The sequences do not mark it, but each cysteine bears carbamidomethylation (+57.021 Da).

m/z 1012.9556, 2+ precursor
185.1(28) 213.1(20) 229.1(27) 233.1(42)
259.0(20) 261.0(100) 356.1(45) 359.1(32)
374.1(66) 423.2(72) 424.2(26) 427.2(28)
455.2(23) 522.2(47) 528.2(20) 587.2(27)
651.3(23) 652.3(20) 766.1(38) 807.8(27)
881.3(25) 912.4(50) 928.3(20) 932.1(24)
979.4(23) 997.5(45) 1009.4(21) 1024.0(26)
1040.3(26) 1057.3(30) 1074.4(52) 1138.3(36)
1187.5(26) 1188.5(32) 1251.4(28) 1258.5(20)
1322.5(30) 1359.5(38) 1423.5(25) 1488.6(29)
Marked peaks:
233.1: a2
259.0: y2-NH3
261.0: b2
356.1: b3-H2O
374.1: b3
423.2: y3
424.2: y3 M+1
455.2: b4-H2O
522.2: y4
651.3: y5
766.1: y6
881.3: y7
1009.4: y8
1138.3: y9
1251.4: y10
1322.5: y11
1423.5: y12
First choice: EMLVETAIEQDDEVM[+15.9949]EK
Chance of being right: 99%
Intensity explained: 50%
Backbone bonds with an ion: 12 of 16
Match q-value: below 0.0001
Protein: Elongation factor G 2 (fusA2, Q10W80)
Protein positions: 211-227
Species: Trichodesmium erythraeum
Order not shown by the fragments: E1-M2, V4-E5, M15-K17

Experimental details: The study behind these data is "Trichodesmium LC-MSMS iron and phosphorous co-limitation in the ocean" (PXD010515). The origin of the sample is Trichodesmium erythraeum IMS101. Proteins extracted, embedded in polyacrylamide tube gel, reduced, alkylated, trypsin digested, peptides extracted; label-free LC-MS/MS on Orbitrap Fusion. The sample: strain: IMS101. enzyme=trypsin. Note that the instrument was Orbitrap Fusion. Low-resolution MS/MS; allow 0.5 m/z on fragment masses.